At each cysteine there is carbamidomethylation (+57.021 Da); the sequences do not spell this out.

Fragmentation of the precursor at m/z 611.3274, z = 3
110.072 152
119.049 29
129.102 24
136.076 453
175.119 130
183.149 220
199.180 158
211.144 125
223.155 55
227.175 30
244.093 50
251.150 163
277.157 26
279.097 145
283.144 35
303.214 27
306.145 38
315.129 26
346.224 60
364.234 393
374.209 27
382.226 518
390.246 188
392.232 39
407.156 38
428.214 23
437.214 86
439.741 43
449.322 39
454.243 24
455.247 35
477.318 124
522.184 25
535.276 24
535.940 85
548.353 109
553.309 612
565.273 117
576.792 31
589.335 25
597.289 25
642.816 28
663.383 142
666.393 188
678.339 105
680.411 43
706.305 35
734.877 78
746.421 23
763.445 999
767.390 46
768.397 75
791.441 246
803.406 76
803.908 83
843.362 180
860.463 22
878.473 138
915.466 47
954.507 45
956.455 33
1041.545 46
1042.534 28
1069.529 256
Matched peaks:
- 175.119: y1 +R
- 303.214: y2 +K
- 390.246: y3 +S
- 553.309: y4 +Y
- 277.157: y4++
- 666.393: y5 +L
- 763.445: y6 +P
- 382.226: y6++
- 878.473: y7 +D
- 439.741: y7++
- 1041.545: y8 +Y
- 642.816: y10++ +DQ
- 678.339: y11++ +A
- 734.877: y12++ +L
- 803.406: y13++ +H
- 535.940: y13+++
- 227.175: b2 +IL
- 364.234: b3 +H
- 477.318: b4 +L
- 548.353: b5 +A
- 663.383: b6 +D
- 791.441: b7 +Q
- 954.507: b8 +Y
- 1069.529: b9 +D
- 746.421: y6-NH3
- 860.463: y7-H2O
- 576.792: y9-NH3++
- 346.224: b3-H2O
- 199.180: a2
- 449.322: a4
- 183.149: PL-CO internal
- 211.144: PL internal
- 223.155: LH-CO internal
- 244.093: DQ internal
- 251.150: LH internal
- 279.097: YD internal
- 315.129: ADQ internal
- 374.209: PLY internal
- 407.156: DQY internal
- 428.214: LADQ internal
- 437.214: HLAD internal
- 522.184: DQYD internal
- 589.335: PLYSK internal
- 110.072: Imm-H
- 136.076: Imm-Y
- 803.908: y13++ isotope
Leading candidate: ILHLADQYDPLYSKR, firm, 99%
Mods: none
Monoisotopic mass: 1830.9628 Da
Matched intensity: 88%
Cleavages seen: 13 of 14
Source protein: Volume-regulated anion channel subunit LRRC8B (LRRC8B, Q6P9F7)
Organism: Homo sapiens
Observed mass: 1830.960 Da

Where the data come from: Organism of origin: Homo sapiens. Fragmentation method: HCD.